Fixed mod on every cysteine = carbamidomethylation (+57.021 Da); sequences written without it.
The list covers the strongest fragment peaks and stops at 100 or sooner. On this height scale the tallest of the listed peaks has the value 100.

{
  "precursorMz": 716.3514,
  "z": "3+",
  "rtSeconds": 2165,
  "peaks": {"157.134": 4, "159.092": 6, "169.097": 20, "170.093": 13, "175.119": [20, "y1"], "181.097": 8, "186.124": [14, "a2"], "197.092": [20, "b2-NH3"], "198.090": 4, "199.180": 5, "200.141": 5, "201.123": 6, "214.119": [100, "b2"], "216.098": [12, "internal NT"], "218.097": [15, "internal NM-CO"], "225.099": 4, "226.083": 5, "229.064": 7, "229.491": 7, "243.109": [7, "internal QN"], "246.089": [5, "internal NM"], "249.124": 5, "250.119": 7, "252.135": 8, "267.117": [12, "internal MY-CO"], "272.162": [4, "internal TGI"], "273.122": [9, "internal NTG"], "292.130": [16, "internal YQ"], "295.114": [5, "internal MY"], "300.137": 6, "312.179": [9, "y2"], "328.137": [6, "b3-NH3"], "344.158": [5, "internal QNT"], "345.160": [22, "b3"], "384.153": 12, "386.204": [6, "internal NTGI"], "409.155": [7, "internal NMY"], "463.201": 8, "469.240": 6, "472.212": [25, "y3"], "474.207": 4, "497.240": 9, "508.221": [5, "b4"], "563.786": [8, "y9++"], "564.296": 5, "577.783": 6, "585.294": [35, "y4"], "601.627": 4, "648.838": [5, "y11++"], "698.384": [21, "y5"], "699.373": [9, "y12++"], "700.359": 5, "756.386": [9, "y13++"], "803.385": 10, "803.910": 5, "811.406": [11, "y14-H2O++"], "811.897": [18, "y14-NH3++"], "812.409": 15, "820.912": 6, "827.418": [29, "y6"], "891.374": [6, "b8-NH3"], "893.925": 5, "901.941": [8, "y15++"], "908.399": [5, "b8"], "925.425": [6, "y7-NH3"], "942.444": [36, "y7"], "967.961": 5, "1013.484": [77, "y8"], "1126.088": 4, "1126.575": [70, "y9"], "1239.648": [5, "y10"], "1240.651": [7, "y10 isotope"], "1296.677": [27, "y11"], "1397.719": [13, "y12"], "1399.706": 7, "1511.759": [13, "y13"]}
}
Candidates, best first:
* VNMYQNTGIIADEILCHR (prob. 99%)
Modified residues: only the fixed ones
Molecular formula: C91H147N27O29S2
Theoretical neutral mass: 2146.0299 Da
Precursor mass error: +1.1 ppm
Matched intensity: 76%
Bonds covered: 16 of 17
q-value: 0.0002

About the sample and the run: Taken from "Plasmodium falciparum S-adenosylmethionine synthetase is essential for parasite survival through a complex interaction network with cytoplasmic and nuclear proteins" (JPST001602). Recorded for this sample: organism: Plasmodium falciparum; strain: NF54; extract: streptavidin pull-down of biotinylated proteins; method: nanoLC-MS/MS Orbitrap Exploris 480 DDA positive mode. The digesting enzyme was trypsin. Spectra were acquired by HCD fragmentation.